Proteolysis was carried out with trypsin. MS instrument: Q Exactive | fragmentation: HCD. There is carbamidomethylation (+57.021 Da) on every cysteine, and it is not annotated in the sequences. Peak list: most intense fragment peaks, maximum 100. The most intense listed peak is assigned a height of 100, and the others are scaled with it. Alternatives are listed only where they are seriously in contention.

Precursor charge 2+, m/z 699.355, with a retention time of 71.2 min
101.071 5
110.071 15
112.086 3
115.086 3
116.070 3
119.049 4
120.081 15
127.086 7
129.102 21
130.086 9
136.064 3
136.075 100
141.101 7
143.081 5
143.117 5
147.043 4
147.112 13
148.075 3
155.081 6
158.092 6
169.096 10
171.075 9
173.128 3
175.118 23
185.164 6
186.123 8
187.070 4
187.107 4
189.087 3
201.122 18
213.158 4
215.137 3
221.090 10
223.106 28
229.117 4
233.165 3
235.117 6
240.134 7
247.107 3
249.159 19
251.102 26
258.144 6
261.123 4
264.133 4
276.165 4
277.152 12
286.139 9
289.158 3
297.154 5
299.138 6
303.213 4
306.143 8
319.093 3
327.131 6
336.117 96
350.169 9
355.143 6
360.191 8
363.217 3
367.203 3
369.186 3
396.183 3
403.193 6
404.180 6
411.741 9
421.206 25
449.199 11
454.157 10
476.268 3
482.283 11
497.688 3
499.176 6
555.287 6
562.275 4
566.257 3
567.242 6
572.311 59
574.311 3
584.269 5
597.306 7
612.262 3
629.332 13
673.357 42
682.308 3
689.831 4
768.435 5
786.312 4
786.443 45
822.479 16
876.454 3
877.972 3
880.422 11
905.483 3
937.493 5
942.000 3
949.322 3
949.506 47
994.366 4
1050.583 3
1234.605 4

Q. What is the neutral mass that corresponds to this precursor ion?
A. Take the m/z, subtract 1.00728, multiply what remains by 2, and you get 1396.695 Da.

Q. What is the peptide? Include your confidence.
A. YGDIYLTPAQTR
Estimated confidence: 99%

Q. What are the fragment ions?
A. immonium Q 101.071, immonium R-NH3 112.086, immonium Y 136.075, int. PA-CO 141.101, y(1)-NH3+ 158.092, int. PA 169.096, y(1)+ 175.118, int. DI-CO 201.122, int. LT 215.137, b(2)+ 221.090, int. DI 229.117, int. IY-CO 249.159, y(2)+ 276.165, int. IY 277.152, int. GDI 286.139, int. PAQ 297.154, b(3)+ 336.117, a(4)+ 421.206, b(4)+ 449.199, y(5)-NH3+ 555.287, y(5)+ 572.311, a(5)+ 584.269, b(5)+ 612.262, y(6)+ 673.357, y(7)-H2O+ 768.435, y(7)+ 786.443, y(8)+ 949.506

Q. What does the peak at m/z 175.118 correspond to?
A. m/z 175.118 is due to y(1)+, that is, the last residue (R), charge 1+.